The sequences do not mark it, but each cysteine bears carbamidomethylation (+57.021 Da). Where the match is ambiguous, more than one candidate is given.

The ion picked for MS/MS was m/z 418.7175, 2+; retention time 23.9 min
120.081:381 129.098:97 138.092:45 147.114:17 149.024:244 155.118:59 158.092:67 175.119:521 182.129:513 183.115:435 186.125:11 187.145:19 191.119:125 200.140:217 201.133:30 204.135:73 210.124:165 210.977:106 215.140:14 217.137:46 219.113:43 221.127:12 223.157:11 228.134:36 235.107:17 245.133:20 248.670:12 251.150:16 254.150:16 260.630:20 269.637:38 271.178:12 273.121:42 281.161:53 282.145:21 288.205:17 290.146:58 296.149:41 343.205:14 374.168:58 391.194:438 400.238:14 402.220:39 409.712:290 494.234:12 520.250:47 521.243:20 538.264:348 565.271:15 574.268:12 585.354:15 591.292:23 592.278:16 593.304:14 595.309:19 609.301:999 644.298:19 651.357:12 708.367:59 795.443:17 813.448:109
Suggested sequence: QVAFTDR [99%]
Modified residues: none | Formula: C36H57N11O12 | Theoretical neutral mass: 835.4188 Da | Precursor error: +1.9 ppm | Bonds covered: 6 of 6 | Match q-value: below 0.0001 | Source protein: Amino acid ABC transporter, periplasmic amino acid-binding protein (BruAb2_0594, Q578C7) | Location: 105-111 | Order not shown by the fragments: none
Labelled peaks: {"y5": 609.301, "y1": 175.119, "y3": 391.194, "imm F": 120.081, "y4": 538.264, "p-H2O²⁺": 409.712, "a2": 200.140, "b2-H2O": 210.124, "internal-AF-CO": 191.119, "y1-NH3": 158.092, "y6": 708.367, "y3-NH3": 374.168, "y2": 290.146, "b3-H2O": 281.161, "y4-H2O": 520.250, "internal-AF": 219.113, "y2-NH3": 273.121, "y5-H2O²⁺": 296.149, "y4²⁺": 269.637, "b2": 228.134, "y5-H2O": 591.292, "b3-NH3": 282.145, "y4-H2O²⁺": 260.630, "y5-NH3": 592.278, "a3": 271.178}

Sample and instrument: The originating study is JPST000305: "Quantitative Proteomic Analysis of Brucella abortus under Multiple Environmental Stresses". The origin of the sample is Brucella abortus. Sample conditions: strain: 104-M; material: cells. Digestion of the proteins employed trypsin. The peptides were measured on Q Exactive.